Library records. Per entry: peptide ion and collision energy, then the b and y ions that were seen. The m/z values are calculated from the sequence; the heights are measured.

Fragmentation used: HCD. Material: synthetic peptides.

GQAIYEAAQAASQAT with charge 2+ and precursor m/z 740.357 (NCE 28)
> 120.066(11) y1
> 186.087(42) b2
> 191.103(18) y2
> 257.124(100) b3
> 319.161(7) y3
> 370.208(30) b4
> 406.193(14) y4
> 477.230(10) y5
> 533.272(11) b5
> 548.267(16) y6
> 662.314(9) b6
> 676.326(12) y7
> 733.352(13) b7
> 747.363(12) y8
> 804.389(14) b8
> 818.400(10) y9
> 932.447(10) b9
> 947.443(3) y10
> 1003.484(16) b10
> 1074.521(13) b11
> 1110.506(6) y11
> 1161.553(3) b12
> 1289.612(2) b13

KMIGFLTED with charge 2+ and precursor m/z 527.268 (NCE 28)
> 134.045(100) y1
> 260.143(19) b2
> 263.087(69) y2
> 345.704(4) b6(2+)
> 364.135(70) y3
> 373.227(80) b3
> 396.228(15) b7(2+)
> 430.248(11) b4
> 460.749(6) b8(2+)
> 477.219(41) y4
> 577.317(83) b5
> 624.288(4) y5
> 681.309(9) y6
> 690.401(89) b6
> 791.448(80) b7
> 794.393(9) y7
> 920.491(43) b8

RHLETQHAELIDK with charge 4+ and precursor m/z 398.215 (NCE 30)
> 147.113(34) y1
> 147.587(13) b2(2+)
> 204.129(5) b3(2+)
> 262.140(52) y2
> 268.651(15) b4(2+)
> 294.167(63) b2
> 301.491(22) b7(3+)
> 319.174(9) b5(2+)
> 325.170(11) b8(3+)
> 368.184(30) b9(3+)
> 375.224(16) y3
> 383.204(12) b6(2+)
> 405.879(5) b10(3+)
> 407.251(12) b3
> 413.227(10) y7(2+)
> 451.733(38) b7(2+)
> 477.256(2) y8(2+)
> 481.916(2) b12(3+)
> 487.252(30) b8(2+)
> 488.308(15) y4
> 527.780(9) y9(2+)
> 536.294(13) b4
> 551.773(100) b9(2+)
> 592.301(6) y10(2+)
> 608.315(26) b10(2+)
> 617.350(14) y5
> 637.342(12) b5
> 688.388(17) y6
> 765.400(29) b6
> 825.446(9) y7
> 902.459(2) b7

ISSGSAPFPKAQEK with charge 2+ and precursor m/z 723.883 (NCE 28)
> 147.113(5) y1
> 201.123(8) b2
> 276.155(5) y2
> 345.177(2) b4
> 404.214(5) y3
> 432.209(3) b5
> 472.764(11) y8(2+)
> 475.251(14) y4
> 503.246(12) b6
> 508.282(6) y9(2+)
> 551.798(4) y10(2+)
> 580.309(9) y11(2+)
> 600.299(1) b7
> 603.346(2) y5
> 623.825(41) y12(2+)
> 667.341(42) y13(2+)
> 700.399(33) y6
> 747.367(4) b8
> 847.467(4) y7
> 944.520(100) y8
> 972.515(1) b10
> 1015.557(14) y9
> 1043.552(3) b11
> 1102.589(7) y10
> 1159.611(7) y11
> 1171.611(4) b12
> 1246.643(11) y12
> 1300.653(4) b13
> 1333.675(5) y13

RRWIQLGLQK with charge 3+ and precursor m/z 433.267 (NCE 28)
> 147.113(25) y1
> 370.719(6) b5(2+)
> 427.261(9) b6(2+)
> 445.277(6) y4
> 455.772(56) b7(2+)
> 512.314(100) b8(2+)
> 558.361(3) y5
> 576.343(94) b9(2+)

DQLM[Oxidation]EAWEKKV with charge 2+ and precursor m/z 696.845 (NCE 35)
> 118.086(2) y1
> 244.093(100) b2
> 246.181(35) y2
> 357.177(23) b3
> 374.276(26) y3
> 445.243(2) y7(2+)
> 503.319(11) y4
> 504.212(5) b4
> 518.760(2) y8(2+)
> 575.302(5) y9(2+)
> 633.255(2) b5
> 689.398(9) y5
> 704.292(3) b6
> 760.435(9) y6
> 889.478(10) y7
> 1036.513(10) y8
> 1149.597(6) y9

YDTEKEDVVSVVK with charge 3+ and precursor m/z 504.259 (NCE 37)
> 147.113(100) y1
> 173.128(23) y3(2+)
> 246.181(93) y2
> 279.098(34) b2
> 345.250(20) y3
> 380.145(5) b3
> 432.282(77) y4
> 501.795(28) y9(2+)
> 531.350(42) y5
> 616.840(13) y11(2+)
> 630.419(13) y6
> 674.354(16) y12(2+)
> 745.445(30) y7
> 874.488(40) y8
> 881.352(22) b7
> 980.421(7) b8
> 1002.583(19) y9